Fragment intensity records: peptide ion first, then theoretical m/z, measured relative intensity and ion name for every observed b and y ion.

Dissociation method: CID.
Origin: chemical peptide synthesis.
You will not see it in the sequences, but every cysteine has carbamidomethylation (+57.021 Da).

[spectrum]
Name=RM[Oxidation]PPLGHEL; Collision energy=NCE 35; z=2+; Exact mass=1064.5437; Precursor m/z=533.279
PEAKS
228.116 <0.001> = y4++
261.145 <0.015> = y2+
304.144 <0.043> = b2+
306.170 <0.007> = b5++
333.184 <0.002> = y6++
398.203 <0.038> = y3+
401.197 <0.006> = b3+
403.211 <0.456> = b7++
455.225 <0.041> = y4+
455.229 <0.041> = y8++
467.732 <1.000> = b8++
498.249 <0.009> = b4+
568.309 <0.002> = y5+
611.333 <0.078> = b5+
665.362 <0.009> = y6+
668.355 <0.119> = b6+
762.414 <0.067> = y7+
805.414 <0.116> = b7+
909.450 <0.005> = y8+
934.456 <0.003> = b8+

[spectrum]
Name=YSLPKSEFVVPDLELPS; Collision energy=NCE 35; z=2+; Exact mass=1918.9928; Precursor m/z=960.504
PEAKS
316.187 <0.022> = y3+
445.229 <0.013> = y4+
461.239 <0.007> = b4+
476.742 <0.003> = b8++
526.277 <0.005> = b9++
558.313 <0.015> = y5+
575.811 <0.001> = b10++
589.334 <0.014> = b5+
624.337 <0.004> = b11++
673.340 <0.008> = y6+
676.366 <0.006> = b6+
730.388 <0.013> = y13++
738.393 <0.026> = b13++
770.393 <0.657> = y7+
778.914 <0.102> = y14++
802.914 <0.113> = b14++
805.409 <0.022> = b7+
835.456 <0.021> = y15++
859.456 <0.291> = b15++
869.461 <0.177> = y8+
907.982 <0.044> = b16++
952.477 <0.021> = b8+
1051.546 <0.201> = b9+
1115.598 <0.024> = y10+
1150.614 <1.000> = b10+
1244.641 <0.008> = y11+
1247.667 <0.015> = b11+
1331.673 <0.007> = y12+
1362.694 <0.044> = b12+
1459.768 <0.001> = y13+
1475.778 <0.034> = b13+
1556.821 <0.015> = y14+
1604.821 <0.087> = b14+
1669.905 <0.001> = y15+
1717.905 <0.366> = b15+

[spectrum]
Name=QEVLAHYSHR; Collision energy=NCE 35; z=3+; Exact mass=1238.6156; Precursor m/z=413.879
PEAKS
156.593 <0.001> = y2++
175.119 <0.054> = y1+
200.109 <0.002> = y3++
258.108 <0.021> = b2+
281.640 <0.035> = y4++
312.178 <0.123> = y2+
350.170 <0.165> = y5++
357.177 <0.009> = b3+
385.688 <0.775> = y6++
399.210 <0.124> = y3+
421.214 <0.006> = b7++
442.230 <1.000> = y7++
464.730 <0.001> = b8++
470.261 <0.002> = b4+
491.764 <0.470> = y8++
533.259 <0.021> = b9++
541.298 <0.005> = b5+
556.286 <0.019> = y9++
562.273 <0.241> = y4+
678.357 <0.003> = b6+
699.332 <0.007> = y5+
770.369 <0.002> = y6+
841.420 <0.001> = b7+

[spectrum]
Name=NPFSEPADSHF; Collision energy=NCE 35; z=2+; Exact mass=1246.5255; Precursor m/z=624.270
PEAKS
212.103 <0.067> = b2+
303.145 <0.034> = y2+
337.151 <0.025> = y6++
359.171 <0.183> = b3+
390.177 <0.179> = y3+
445.188 <0.010> = y8++
446.203 <0.095> = b4+
505.204 <0.058> = y4+
518.722 <0.196> = y9++
541.731 <0.518> = b10++
567.249 <0.664> = y10++
575.246 <0.256> = b5+
576.241 <0.099> = y5+
672.299 <0.011> = b6+
673.294 <1.000> = y6+
743.336 <0.032> = b7+
802.337 <0.193> = y7+
858.363 <0.095> = b8+
889.369 <0.490> = y8+
945.395 <0.028> = b9+
1036.437 <0.164> = y9+
1082.454 <0.051> = b10+
1133.490 <0.005> = y10+

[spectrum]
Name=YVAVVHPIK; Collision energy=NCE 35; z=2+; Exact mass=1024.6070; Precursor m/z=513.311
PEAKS
147.113 <0.003> = y1+
247.658 <0.001> = y4++
260.197 <0.004> = y2+
263.139 <0.251> = b2+
297.192 <0.007> = y5++
334.176 <0.119> = b3+
335.190 <0.019> = b6++
346.726 <0.004> = y6++
357.250 <0.116> = y3+
382.245 <0.210> = y7++
431.779 <0.053> = y8++
433.245 <0.085> = b4+
440.258 <0.002> = b8++
494.309 <0.126> = y4+
532.313 <0.036> = b5+
593.377 <0.249> = y5+
669.372 <0.100> = b6+
692.445 <0.173> = y6+
763.482 <1.000> = y7+
766.425 <0.007> = b7+
862.551 <0.023> = y8+
879.509 <0.049> = b8+

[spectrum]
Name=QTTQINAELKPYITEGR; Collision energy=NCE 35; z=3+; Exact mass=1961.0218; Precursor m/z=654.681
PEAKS
230.114 <0.048> = b2+
231.619 <0.006> = y4++
232.140 <0.093> = y2+
288.161 <0.004> = y5++
331.161 <0.014> = b3+
361.183 <0.019> = y3+
418.219 <0.286> = y7++
459.220 <0.005> = b4+
462.231 <0.094> = y4+
482.267 <0.221> = y8++
564.306 <0.007> = b10++
572.304 <0.039> = b5+
575.315 <0.093> = y5+
603.330 <0.169> = y10++
612.833 <0.002> = b11++
638.848 <0.200> = y11++
686.347 <0.011> = b6+
694.364 <0.001> = b12++
695.870 <0.962> = y12++
738.378 <0.051> = y6+
752.412 <0.639> = y13++
757.384 <0.009> = b7+
801.430 <0.004> = b14++
816.441 <0.144> = y14++
835.431 <1.000> = y7+
865.952 <0.008> = b15++
866.965 <0.556> = y15++
886.427 <0.013> = b8+
894.462 <0.007> = b16++
917.489 <0.039> = y16++
963.526 <0.045> = y8+
999.511 <0.021> = b9+
1076.610 <0.014> = y9+
1127.605 <0.005> = b10+
1205.652 <0.002> = y10+
1276.690 <0.001> = y11+
1390.733 <0.001> = y12+

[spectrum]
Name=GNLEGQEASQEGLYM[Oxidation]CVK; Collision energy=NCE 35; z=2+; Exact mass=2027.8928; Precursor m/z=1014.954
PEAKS
285.156 <0.006> = b3+
406.212 <0.166> = y3+
414.198 <0.046> = b4+
471.220 <0.028> = b5+
553.247 <0.412> = y4+
572.262 <0.008> = y9++
599.278 <0.053> = b6+
651.297 <0.011> = y11++
715.818 <0.012> = y12++
716.311 <0.786> = y5+
728.321 <0.092> = b7+
779.847 <0.020> = y13++
799.358 <0.207> = b8+
808.358 <0.078> = y14++
829.395 <0.159> = y6+
872.879 <0.195> = y15++
886.390 <1.000> = b9+
886.416 <1.000> = y7+
929.422 <0.275> = y16++
986.443 <0.020> = y17++
1014.449 <0.001> = b10+
1015.459 <0.002> = y8+
1143.491 <0.618> = b11+
1143.517 <0.618> = y9+
1200.513 <0.056> = b12+
1230.549 <0.968> = y10+
1301.586 <0.686> = y11+
1313.597 <0.274> = b13+
1430.629 <0.404> = y12+
1476.660 <0.200> = b14+
1558.688 <0.069> = y13+
1615.709 <0.286> = y14+
1623.696 <0.081> = b15+
1744.752 <0.026> = y15+
1783.726 <0.030> = b16+
1857.836 <0.001> = y16+
1882.795 <0.072> = b17+

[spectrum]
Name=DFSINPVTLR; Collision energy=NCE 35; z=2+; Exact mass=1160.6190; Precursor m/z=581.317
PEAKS
175.119 <0.034> = y1+
263.103 <0.167> = b2+
288.203 <0.041> = y2+
293.190 <0.002> = y5++
350.135 <0.182> = b3+
350.211 <0.182> = y6++
389.251 <0.130> = y3+
406.753 <0.009> = y7++
450.269 <0.092> = y8++
463.219 <0.185> = b4+
488.319 <0.018> = y4+
523.803 <0.029> = y9++
577.262 <0.001> = b5+
585.372 <0.049> = y5+
674.314 <0.003> = b6+
699.415 <1.000> = y6+
773.383 <0.062> = b7+
812.499 <0.218> = y7+
874.430 <0.027> = b8+
899.531 <0.535> = y8+
987.515 <0.024> = b9+

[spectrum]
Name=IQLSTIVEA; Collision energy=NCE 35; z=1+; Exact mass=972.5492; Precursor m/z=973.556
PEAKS
355.234 <0.030> = b3+
442.266 <0.035> = b4+
532.298 <0.042> = y5+
543.314 <0.083> = b5+
619.330 <0.045> = y6+
656.398 <0.551> = b6+
732.414 <0.111> = y7+
755.466 <0.485> = b7+
860.472 <0.013> = y8+
884.509 <1.000> = b8+

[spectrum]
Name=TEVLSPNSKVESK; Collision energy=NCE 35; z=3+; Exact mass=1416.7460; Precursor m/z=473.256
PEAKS
147.113 <0.005> = y1+
182.097 <0.001> = y3++
231.098 <1.000> = b2+
231.632 <1.000> = y4++
234.145 <0.165> = y2+
295.679 <0.003> = y5++
330.166 <0.317> = b3+
339.195 <0.004> = y6++
443.250 <0.087> = b4+
444.743 <0.301> = y8++
462.256 <0.023> = y4+
528.290 <0.013> = b10++
530.282 <0.021> = b5+
627.335 <0.005> = b6+
636.328 <0.006> = b12++
658.856 <0.103> = y12++
677.383 <0.008> = y6+
741.378 <0.002> = b7+
791.426 <0.004> = y7+
828.410 <0.002> = b8+
888.479 <0.026> = y8+
956.505 <0.015> = b9+
975.511 <0.018> = y9+
1055.573 <0.008> = b10+
1088.595 <0.001> = y10+
1184.616 <0.001> = b11+

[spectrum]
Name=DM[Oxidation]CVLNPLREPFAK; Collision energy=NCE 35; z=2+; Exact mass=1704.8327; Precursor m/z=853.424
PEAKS
263.070 <0.022> = b2+
365.218 <0.024> = y3+
423.100 <0.064> = b3+
462.271 <0.380> = y4+
479.279 <0.010> = y8++
522.169 <0.075> = b4+
536.301 <0.017> = y9++
558.270 <0.007> = b9++
591.314 <0.064> = y5+
622.792 <0.008> = b10++
635.253 <0.082> = b5+
642.377 <0.026> = y11++
671.318 <0.019> = b11++
722.392 <0.114> = y12++
744.852 <0.029> = b12++
747.415 <0.129> = y6+
749.296 <0.036> = b6+
780.371 <0.104> = b13++
795.910 <1.000> = y13++
846.348 <0.014> = b7+
860.499 <0.022> = y7+
957.552 <0.584> = y8+
959.432 <0.042> = b8+
1071.595 <0.333> = y9+
1115.534 <0.134> = b9+
1184.679 <0.218> = y10+
1244.576 <0.350> = b10+
1283.747 <0.042> = y11+
1341.629 <0.009> = b11+
1443.778 <0.017> = y12+
1488.697 <0.072> = b12+
1559.734 <0.094> = b13+
1590.813 <0.001> = y13+

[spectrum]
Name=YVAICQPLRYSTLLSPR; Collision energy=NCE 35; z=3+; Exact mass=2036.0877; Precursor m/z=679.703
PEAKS
263.139 <0.062> = b2+
272.172 <0.011> = y2+
334.176 <0.036> = b3+
343.713 <0.004> = y6++
359.204 <0.054> = y3+
387.229 <0.001> = y7++
447.260 <0.030> = b4+
472.288 <0.083> = y4+
546.812 <0.017> = y9++
551.297 <0.035> = b9++
585.372 <0.039> = y5+
603.354 <0.009> = y10++
607.291 <0.014> = b5+
632.829 <0.018> = b10++
651.880 <0.047> = y11++
686.420 <0.028> = y6+
715.909 <0.048> = y12++
726.869 <0.033> = b12++
735.349 <0.016> = b6+
773.452 <0.017> = y7+
783.411 <0.075> = b13++
795.925 <0.245> = y13++
832.402 <0.010> = b7+
839.953 <0.077> = b14++
852.467 <0.133> = y14++
883.469 <0.029> = b15++
887.985 <1.000> = y15++
936.515 <0.014> = y8+
937.519 <0.022> = y16++
1092.616 <0.002> = y9+
1101.587 <0.002> = b9+
1205.700 <0.001> = y10+
1264.651 <0.001> = b10+
1302.753 <0.001> = y11+
1351.683 <0.002> = b11+
1452.730 <0.001> = b12+

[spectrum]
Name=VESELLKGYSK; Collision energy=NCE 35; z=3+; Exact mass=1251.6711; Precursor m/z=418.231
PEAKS
147.113 <0.008> = y1+
199.108 <0.009> = y3++
227.618 <0.006> = y4++
229.118 <0.312> = b2+
234.145 <0.009> = y2+
291.666 <0.016> = y5++
316.150 <0.015> = b3+
348.208 <0.012> = y6++
397.208 <0.013> = y3+
400.232 <0.051> = b7++
404.750 <0.114> = y7++
445.193 <0.007> = b4+
454.230 <0.059> = y4+
553.790 <0.009> = b10++
558.277 <0.013> = b5+
577.309 <1.000> = y10++
582.325 <0.038> = y5+
671.361 <0.008> = b6+
695.409 <0.021> = y6+
799.456 <0.001> = b7+
808.493 <0.021> = y7+
856.477 <0.001> = b8+
937.535 <0.001> = y8+
1019.541 <0.001> = b9+